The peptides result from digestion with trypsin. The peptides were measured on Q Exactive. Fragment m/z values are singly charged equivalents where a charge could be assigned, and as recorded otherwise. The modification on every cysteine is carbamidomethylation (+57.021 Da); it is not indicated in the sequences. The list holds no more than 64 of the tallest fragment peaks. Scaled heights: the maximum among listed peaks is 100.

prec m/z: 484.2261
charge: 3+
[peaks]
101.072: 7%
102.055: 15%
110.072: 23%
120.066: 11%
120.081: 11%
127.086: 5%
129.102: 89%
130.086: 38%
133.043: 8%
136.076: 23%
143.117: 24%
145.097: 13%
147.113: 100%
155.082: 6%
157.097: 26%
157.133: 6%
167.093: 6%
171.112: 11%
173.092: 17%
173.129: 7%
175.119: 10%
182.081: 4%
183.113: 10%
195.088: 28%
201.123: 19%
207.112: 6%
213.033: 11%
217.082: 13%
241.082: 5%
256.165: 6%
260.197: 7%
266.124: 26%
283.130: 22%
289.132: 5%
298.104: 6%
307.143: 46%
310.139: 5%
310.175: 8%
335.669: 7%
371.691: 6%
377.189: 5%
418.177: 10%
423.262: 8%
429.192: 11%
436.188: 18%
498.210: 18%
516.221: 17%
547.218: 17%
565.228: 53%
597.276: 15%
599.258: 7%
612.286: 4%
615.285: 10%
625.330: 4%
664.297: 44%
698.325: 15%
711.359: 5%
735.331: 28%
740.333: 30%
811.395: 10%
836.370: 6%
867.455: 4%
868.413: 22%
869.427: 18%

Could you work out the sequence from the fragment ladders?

Neutral precursor mass: 1449.656 Da, from m/z 484.2261 at charge 3+.

From the C-terminus, the y series, with water plus one proton (19.018) as its origin:
y1 147.113: +128.095 = K
y2 307.143: +160.030 = C(+57.02)
y3 436.188: +129.045 = E
y4 565.228: +129.040 = E
y5 664.297: +99.069 = V
y6 735.331: +71.034 = A
Gap between the last y ion and the whole peptide (MH+): 715.33 = a gap of unknown composition

In the b series, reading runs from the N-terminus and begins at a proton (1.007):
b2 195.088: +194.081 = a gap consistent with G + H
b3 266.124: +71.036 = A
b4 429.192: +163.068 = Y
b5 516.221: +87.029 = S
b6 615.285: +99.064 = V

b 615.285 plus y 735.331 differs from the neutral mass plus two protons by 101.06 = T

Sequence with mass gaps: [194.081 Da]AYSVTAVEECK.

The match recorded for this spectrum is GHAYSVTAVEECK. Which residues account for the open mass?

- GH: calculated 194.080, observed 194.081
Total: 1449.656 Da calculated, 1449.656 Da from the precursor.

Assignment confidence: very high
Assignments:
- 102.055: immonium E
- 110.072: immonium H
- 129.102: y1-H2O
- 130.086: y1-NH3
- 133.043: immonium C(cam)
- 136.076: immonium Y
- 143.117: int(AV-CO)
- 145.097: int(TA-CO)
- 147.113: y1
- 155.082: int(TA-H2O)
- 167.093: a2
- 171.112: int(AV)
- 173.092: int(TA)
- 173.129: int(VT-CO)
- 183.113: int(VT-H2O)
- 195.088: b2
- 201.123: int(VT)
- 266.124: b3
- 289.132: y2-H2O
- 307.143: y2
- 418.177: y3-H2O
- 429.192: b4
- 436.188: y3
- 498.210: b5-H2O
- 516.221: b5
- 547.218: y4-H2O
- 565.228: y4
- 597.276: b6-H2O
- 615.285: b6
- 664.297: y5
- 698.325: b7-H2O
- 735.331: y6